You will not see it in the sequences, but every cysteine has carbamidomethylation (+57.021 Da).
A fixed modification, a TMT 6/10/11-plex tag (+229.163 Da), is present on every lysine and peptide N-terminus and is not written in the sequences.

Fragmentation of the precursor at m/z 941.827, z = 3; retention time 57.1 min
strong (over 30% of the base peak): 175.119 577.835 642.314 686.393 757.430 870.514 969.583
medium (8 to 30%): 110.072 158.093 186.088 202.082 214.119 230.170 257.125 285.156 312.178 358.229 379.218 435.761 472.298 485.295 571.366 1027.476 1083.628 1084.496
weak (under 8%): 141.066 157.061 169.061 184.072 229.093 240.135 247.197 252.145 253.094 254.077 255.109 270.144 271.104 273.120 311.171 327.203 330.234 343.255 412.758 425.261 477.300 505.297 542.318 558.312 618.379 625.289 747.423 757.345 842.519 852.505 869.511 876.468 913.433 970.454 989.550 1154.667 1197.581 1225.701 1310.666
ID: LEVDAIVNAANSSLLGGGGVDGCIHR
Match probability: 0.99
Alternatives: none
Modified residues: only the fixed ones
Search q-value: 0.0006
Protein's organism: Mus musculus
Neutral mass: 2822.459 Da
Residues the ladder does not order: N11-S13, G19-V20, G22-C23
Matched peaks: 175.119 (y1); 312.178 (y2); 425.261 (y3); 642.314 (y5); 757.345 (y6); 913.433 (y8); 970.454 (y9); 1027.476 (y10); 1084.496 (y11); 1197.581 (y12); 1310.666 (y13); 343.255 (b1); 472.298 (b2); 571.366 (b3); 686.393 (b4); 757.430 (b5); 870.514 (b6); 969.583 (b7); 1083.628 (b8); 1154.667 (b9); 1225.701 (b10); 158.093 (y1-NH3); 625.289 (y5-NH3); 852.505 (b6-H2O); 842.519 (a6); 184.072 (NS-H2O internal); 186.088 (NA internal); 202.082 (NS internal); 214.119 (VN internal); 229.093 (GGGG internal); 255.109 (ANS-H2O internal); 257.125 (NAA internal); 273.120 (ANS internal); 285.156 (VNA internal); 327.203 (IVN internal); 110.072 (immonium H); 230.170 (intact tag)
Likely co-fragmented peptide: QFLEELLTTQCDR [z=2] - 505.297 (b2); 618.379 (b3); 747.423 (b4); 876.468 (b5); 989.550 (b6)

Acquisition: Species sampled: Mus musculus. Experimental condition: strain: C57BL/6 background; material: tibialis anterior muscle; health: mixed: healthy and Duchenne muscular dystrophy models; time: 80 weeks of age; multiplexed genotypes: wild type, mdx, mdx52 (3 mice each); fraction: IEF fraction 46. The sample was digested using trypsin. These are HCD spectra acquired on Q Exactive.